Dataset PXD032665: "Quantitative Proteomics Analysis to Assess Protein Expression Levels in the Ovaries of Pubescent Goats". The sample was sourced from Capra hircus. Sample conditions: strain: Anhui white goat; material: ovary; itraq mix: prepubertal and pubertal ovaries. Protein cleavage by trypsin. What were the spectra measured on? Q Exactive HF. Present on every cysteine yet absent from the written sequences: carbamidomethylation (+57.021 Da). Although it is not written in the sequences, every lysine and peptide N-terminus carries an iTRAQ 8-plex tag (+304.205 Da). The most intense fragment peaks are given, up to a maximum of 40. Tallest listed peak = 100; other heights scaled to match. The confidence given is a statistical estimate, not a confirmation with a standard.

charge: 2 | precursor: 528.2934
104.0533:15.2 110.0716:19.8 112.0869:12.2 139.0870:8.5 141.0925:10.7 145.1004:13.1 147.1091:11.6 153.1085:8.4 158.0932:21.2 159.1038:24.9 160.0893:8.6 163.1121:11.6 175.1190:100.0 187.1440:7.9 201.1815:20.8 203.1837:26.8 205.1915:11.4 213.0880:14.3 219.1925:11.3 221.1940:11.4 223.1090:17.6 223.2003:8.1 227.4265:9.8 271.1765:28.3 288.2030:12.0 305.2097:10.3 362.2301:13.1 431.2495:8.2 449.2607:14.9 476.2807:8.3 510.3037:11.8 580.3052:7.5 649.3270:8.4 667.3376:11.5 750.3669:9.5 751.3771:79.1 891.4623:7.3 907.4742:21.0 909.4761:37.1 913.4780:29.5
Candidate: GSMSTLR
Confidence: 95%
PTMs: only the fixed ones; Theoretical neutral mass: 1054.5748 Da; Precursor error: -2.4 ppm; Precursor neutral mass: 1054.572 Da
Explained peaks: 175.1190: y_1, 271.1765: y_2-NH3, 158.0932: y_1-NH3, 104.0533: Imm-M, 449.2607: b_2, 362.2301: b_1, 112.0869: Imm-R-NH3, 288.2030: y_2, 667.3376: b_4, 305.2097: intact tag, 750.3669: b_5-H2O, 649.3270: b_4-H2O, 476.2807: y_4, 431.2495: b_2-H2O, 580.3052: b_3